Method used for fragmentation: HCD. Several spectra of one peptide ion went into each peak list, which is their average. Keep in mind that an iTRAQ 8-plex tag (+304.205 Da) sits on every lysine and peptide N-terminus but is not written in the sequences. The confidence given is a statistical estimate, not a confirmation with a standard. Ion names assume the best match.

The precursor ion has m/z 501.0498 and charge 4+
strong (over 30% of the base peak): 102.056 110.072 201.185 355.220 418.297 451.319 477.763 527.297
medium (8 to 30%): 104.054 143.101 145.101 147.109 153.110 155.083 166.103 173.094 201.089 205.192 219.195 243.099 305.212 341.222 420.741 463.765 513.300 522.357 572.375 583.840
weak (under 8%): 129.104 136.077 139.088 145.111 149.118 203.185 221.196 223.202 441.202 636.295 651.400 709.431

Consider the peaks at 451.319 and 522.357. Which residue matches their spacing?
A residue mass of 71.037, that of alanine (A), matches the observed gap of 71.038.

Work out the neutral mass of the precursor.
2000.170 Da, the result of (m/z minus 1.00728) times 4.

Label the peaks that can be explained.
451.319 is y1+, 522.357 is y2+, 651.400 is y3+, 418.297 is b1+, 572.375 is b3+, 709.431 is b4+, 355.220 is b4++, 420.741 is b5++, 477.763 is b6++, 527.297 is b7++, 583.840 is b8++, 155.083 is int. PG, 173.094 is int. AE-CO, 201.089 is int. AE, 636.295 is int. PGHMNV, 102.056 is imm(E), 104.054 is imm(M), 110.072 is imm(H), 305.212 is cleaved tag

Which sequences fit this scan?
LPGHMNVLLAEAK (0.99)